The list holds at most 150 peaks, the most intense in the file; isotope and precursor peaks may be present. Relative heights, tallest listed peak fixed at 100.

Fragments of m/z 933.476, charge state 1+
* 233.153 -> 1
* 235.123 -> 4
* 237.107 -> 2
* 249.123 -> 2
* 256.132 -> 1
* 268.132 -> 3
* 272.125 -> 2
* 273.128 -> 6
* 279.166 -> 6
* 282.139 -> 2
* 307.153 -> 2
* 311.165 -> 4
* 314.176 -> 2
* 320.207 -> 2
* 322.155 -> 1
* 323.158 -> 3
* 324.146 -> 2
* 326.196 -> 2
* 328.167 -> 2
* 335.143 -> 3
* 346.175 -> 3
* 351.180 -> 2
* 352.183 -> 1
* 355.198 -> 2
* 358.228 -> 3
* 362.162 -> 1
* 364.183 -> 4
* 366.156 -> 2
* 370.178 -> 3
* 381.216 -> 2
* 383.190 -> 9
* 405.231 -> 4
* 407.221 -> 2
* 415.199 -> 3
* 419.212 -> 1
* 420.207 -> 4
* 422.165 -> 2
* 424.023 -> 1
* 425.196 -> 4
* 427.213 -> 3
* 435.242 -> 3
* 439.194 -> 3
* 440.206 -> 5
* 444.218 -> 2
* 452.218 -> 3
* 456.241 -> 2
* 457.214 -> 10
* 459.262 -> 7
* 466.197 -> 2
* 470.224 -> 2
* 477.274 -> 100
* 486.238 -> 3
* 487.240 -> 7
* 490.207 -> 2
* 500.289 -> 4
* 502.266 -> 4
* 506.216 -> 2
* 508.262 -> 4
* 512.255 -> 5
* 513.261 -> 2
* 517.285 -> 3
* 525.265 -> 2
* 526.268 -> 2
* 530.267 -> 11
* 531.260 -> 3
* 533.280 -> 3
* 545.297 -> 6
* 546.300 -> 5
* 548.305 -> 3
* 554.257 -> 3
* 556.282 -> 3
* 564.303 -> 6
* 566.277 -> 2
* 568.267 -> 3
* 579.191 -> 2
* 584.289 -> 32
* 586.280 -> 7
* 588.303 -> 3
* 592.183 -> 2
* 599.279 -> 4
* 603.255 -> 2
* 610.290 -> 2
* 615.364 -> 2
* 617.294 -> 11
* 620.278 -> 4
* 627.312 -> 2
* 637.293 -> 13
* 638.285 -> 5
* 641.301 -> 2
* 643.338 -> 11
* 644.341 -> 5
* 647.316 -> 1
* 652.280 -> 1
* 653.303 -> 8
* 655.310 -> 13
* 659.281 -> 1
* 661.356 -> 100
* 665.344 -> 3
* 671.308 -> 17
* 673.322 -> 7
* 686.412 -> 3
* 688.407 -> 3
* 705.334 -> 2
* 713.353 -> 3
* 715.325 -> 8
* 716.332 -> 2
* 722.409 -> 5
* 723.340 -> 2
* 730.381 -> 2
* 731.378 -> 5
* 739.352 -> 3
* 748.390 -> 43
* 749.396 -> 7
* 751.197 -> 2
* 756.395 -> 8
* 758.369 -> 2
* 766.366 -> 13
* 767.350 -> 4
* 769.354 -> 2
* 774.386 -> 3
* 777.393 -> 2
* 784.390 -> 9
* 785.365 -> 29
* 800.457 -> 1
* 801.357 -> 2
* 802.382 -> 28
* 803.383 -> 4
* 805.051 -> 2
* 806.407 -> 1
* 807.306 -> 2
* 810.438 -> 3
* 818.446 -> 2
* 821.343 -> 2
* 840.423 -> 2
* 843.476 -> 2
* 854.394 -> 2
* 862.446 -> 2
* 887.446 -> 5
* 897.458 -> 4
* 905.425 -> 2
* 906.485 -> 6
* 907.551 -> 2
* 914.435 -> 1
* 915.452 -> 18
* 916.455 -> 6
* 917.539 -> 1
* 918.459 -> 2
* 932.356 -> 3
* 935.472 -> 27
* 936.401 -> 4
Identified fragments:
* 279.17 = y2 +FI
* 477.27 = y4 +PT
* 564.30 = y5 +S
* 661.36 = y6 +P
* 748.39 = y7 +S
* 273.13 = b3 +GQS
* 370.18 = b4 +P
* 457.21 = b5 +S
* 554.26 = b6 +P
* 655.31 = b7 +T
* 802.38 = b8 +F
* 459.26 = y4-18
* 643.34 = y6-18
* 730.38 = y7-18
* 439.19 = b5-18
* 637.29 = b7-18
* 638.29 = b7-17
* 784.39 = b8-18
* 785.37 = b8-17
* 526.27 = a6
* 627.31 = a7
* 774.39 = a8
* 915.45 = p-18
* 249.12 = internal TF
* 272.13 = internal SPS
* 328.17 = internal PTF-18
* 346.18 = internal PTF
* 383.19 = internal PSPT
* 530.27 = internal PSPTF
* 644.34 = y6-18 isotope
* 749.40 = y7 isotope
* 803.38 = b8 isotope
* 916.46 = p-18 isotope
Top candidate: GQSPSPTFI, 99%
Modified residues: none
Theoretical neutral mass: 932.4603 Da
Explained intensity: 53%
Bonds covered: 7 of 8
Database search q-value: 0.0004
Protein: Protein Tob2 (TOB2, Q14106)
Location: 159-167
Organism: Homo sapiens
Neutral mass: 932.469 Da
Stretches of unproven order: G1-Q2

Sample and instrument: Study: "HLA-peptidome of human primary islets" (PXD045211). Material from Homo sapiens was analysed. Which protease was used? None; the peptides were measured undigested. The peptides were measured on timsTOF SCP.